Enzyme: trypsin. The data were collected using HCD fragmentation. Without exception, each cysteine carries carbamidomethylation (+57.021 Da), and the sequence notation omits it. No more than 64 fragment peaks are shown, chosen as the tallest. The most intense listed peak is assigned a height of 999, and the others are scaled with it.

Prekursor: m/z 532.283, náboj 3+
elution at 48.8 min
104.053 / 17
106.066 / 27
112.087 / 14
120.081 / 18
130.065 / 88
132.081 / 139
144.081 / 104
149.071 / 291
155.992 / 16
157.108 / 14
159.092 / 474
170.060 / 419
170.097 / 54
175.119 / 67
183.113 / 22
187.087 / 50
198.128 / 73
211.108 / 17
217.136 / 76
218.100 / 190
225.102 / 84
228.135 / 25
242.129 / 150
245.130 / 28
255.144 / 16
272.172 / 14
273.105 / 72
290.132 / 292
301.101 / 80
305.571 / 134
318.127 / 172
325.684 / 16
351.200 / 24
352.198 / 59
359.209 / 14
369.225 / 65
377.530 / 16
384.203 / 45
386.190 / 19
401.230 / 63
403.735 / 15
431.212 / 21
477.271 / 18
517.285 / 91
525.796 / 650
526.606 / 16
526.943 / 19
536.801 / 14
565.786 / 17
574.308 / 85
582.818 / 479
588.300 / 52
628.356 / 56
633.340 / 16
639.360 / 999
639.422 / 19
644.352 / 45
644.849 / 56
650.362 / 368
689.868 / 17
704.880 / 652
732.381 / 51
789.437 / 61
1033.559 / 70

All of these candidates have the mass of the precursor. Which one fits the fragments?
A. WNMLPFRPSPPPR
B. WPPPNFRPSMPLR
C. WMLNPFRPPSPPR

The answer is C, WMLNPFRPPSPPR.

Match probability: 99%
Peaks accounted for:
m/z 639.360: y11^2
m/z 704.880: y12^2
m/z 525.796: y9^2
m/z 582.818: y10^2
m/z 159.092: immonium W
m/z 650.362: y6
m/z 290.132: a2
m/z 318.127: b2
m/z 517.285: y9-NH3^2
m/z 574.308: y10-NH3^2
m/z 217.136: ML-CO internal
m/z 1033.559: y9-NH3
m/z 175.119: y1
m/z 369.225: y3
m/z 401.230: PFR internal
m/z 789.437: y7-NH3
m/z 352.198: y3-NH3
m/z 245.130: ML internal
m/z 228.135: LN internal
m/z 431.212: b3
m/z 526.943: precursor-NH3^3 isotope
m/z 477.271: y8^2
m/z 120.081: immonium F
m/z 104.053: immonium M
m/z 325.684: y6^2
m/z 633.340: y6-NH3
m/z 526.606: precursor-NH3^3
m/z 255.144: y2-NH3
m/z 403.735: y7^2
m/z 272.172: y2
m/z 157.108: y1-H2O
m/z 112.087: immonium R-NH3